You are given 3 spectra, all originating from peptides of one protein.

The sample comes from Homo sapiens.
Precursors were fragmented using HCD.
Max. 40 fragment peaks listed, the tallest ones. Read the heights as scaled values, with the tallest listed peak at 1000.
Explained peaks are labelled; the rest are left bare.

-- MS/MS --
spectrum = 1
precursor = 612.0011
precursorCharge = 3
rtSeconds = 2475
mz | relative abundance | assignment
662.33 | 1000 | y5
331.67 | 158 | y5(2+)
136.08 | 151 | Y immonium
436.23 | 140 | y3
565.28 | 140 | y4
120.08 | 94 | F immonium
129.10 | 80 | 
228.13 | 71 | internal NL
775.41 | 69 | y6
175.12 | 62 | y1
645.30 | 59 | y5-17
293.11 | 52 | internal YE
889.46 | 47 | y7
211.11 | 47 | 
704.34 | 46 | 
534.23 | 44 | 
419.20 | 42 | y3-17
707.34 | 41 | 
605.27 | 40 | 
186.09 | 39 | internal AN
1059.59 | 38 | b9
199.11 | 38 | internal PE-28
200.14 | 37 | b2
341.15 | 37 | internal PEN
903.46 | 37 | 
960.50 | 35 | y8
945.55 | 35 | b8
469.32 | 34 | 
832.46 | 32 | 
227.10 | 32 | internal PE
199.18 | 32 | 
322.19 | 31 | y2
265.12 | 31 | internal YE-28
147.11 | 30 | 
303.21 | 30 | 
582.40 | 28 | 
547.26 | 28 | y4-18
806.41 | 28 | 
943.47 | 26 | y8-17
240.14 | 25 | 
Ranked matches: {"KARLLYEANLPENFR": "very likely"}

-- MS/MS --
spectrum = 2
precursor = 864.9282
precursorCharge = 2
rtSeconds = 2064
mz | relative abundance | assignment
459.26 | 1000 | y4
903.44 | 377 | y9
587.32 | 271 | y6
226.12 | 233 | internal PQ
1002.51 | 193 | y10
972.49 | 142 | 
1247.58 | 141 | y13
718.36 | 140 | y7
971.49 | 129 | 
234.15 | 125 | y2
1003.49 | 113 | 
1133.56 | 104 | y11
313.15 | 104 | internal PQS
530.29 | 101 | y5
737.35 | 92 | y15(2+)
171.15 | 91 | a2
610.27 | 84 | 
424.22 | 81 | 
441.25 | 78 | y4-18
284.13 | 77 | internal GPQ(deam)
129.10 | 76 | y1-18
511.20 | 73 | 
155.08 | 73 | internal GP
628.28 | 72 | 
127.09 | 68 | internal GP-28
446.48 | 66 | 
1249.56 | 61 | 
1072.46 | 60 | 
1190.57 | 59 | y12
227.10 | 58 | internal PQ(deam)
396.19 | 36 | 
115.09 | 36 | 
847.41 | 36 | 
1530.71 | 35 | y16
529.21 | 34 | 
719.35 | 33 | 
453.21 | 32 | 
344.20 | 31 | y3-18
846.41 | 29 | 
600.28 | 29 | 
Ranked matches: {"VVGPQ(deam)GGMVGQMGAPQSK": "near certain"}

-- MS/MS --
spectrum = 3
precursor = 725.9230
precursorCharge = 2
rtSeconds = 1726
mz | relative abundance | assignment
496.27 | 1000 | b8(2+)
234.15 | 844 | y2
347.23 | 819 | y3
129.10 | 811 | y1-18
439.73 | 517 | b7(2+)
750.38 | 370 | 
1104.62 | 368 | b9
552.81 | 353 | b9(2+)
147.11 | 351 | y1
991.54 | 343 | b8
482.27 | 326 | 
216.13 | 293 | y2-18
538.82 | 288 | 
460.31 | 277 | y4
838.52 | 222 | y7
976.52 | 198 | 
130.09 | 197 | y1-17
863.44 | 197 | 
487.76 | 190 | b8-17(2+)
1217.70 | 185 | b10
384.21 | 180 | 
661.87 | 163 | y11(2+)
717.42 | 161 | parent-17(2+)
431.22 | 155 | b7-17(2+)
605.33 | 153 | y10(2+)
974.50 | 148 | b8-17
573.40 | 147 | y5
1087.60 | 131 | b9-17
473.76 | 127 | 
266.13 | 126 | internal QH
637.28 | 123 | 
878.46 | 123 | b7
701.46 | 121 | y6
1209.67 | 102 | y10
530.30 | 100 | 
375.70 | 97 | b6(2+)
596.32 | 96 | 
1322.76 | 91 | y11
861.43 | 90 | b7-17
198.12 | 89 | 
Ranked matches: {"KLNEQHQLILSK": "near certain"}

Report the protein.
Stromal membrane-associated protein 1 (SMAP1, Q8IYB5).

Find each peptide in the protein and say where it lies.
KLNEQHQLILSK (12-23), KARLLYEANLPENFR (93-107), VVGPQGGMVGQMGAPQSK (391-408).

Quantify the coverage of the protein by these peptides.
10% (45 of 467 residues).